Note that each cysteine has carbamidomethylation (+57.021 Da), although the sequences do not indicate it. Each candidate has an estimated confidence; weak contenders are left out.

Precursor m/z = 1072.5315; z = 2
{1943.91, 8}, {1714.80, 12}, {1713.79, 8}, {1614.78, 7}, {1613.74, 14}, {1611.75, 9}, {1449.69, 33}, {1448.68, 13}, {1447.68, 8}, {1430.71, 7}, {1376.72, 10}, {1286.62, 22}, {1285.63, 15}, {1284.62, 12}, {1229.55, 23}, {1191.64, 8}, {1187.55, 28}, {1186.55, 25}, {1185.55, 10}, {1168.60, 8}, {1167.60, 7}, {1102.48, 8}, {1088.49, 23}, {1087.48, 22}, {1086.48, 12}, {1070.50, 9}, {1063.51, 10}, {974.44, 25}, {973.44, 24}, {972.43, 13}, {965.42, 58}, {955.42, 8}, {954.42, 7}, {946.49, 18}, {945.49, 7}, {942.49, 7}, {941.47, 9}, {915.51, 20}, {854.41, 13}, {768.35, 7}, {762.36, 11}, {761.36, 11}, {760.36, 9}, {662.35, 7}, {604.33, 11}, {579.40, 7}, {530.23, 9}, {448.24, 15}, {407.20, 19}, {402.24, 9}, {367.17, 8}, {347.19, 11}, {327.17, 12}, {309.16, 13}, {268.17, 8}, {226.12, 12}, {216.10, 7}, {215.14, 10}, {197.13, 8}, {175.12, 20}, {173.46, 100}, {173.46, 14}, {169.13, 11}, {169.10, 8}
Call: GATHYTHWFQPLTGVTAEK (high)
Modified residues: none | Formula: C99H142N26O28 | Calculated monoisotopic mass: 2143.0487 Da | Error: -0.1 ppm | Explained intensity: 16% | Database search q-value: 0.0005 | Precursor neutral mass: 2143.048 Da
Annotation: 1229.55 b10, 915.51 y9, 448.24 y4, 762.36 b13-NH3²⁺, 347.19 y3, 604.33 y6, 1376.72 y12, 1063.51 parent-H2O²⁺, 530.23 b5, 955.42 b8 isotope, 367.17 b4, 954.42 b8, 768.35 b7

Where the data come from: Enzyme: trypsin. How were the spectra acquired? On Orbitrap Fusion, using HCD.